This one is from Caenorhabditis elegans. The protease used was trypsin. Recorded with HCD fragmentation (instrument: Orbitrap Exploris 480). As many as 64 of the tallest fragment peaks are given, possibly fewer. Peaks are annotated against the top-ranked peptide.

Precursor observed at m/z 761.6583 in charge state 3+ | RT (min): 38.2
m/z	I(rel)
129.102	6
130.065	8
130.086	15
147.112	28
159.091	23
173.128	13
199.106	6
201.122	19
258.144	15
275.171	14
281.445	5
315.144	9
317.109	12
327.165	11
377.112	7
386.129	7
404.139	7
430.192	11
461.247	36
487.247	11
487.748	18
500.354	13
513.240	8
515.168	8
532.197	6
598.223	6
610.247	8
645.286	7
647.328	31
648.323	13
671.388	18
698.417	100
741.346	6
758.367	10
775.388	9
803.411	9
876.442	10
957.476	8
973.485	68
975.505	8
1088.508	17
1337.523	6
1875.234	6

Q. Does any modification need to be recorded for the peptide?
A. Yes (oxidation on M11).

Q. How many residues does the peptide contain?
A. A total of 19 residues.

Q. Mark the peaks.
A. 147.112 [y1], 275.171 [y2], 461.247 [y3], 647.328 [y4], 775.388 [y5], 876.442 [y6], 973.485 [y7], 487.247 [y7^2+], 1088.508 [y8], 201.122 [b2], 430.192 [b4], 645.286 [b6], 129.102 [y1-H2O], 130.086 [y1-NH3], 258.144 [y2-NH3], 758.367 [y5-NH3], 173.128 [a2], 199.106 [int(PT)], 315.144 [int(QW)], 317.109 [int(SDN)], 327.165 [int(PTQ)], 377.112 [int(DNM(+15.99))], 404.139 [int(SDNS)], 159.091 [immonium W]

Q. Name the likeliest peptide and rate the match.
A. ISDNSQSSDNM(+15.99)DPTQWWQK, probability 99%

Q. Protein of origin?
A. Fatty acid synthase (fasn-1, P91871), residues 18 to 36.

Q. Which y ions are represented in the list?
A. y1, y2, y3, y4, y5, y6, y7 and y8.

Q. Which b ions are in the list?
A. b2, b4 and b6.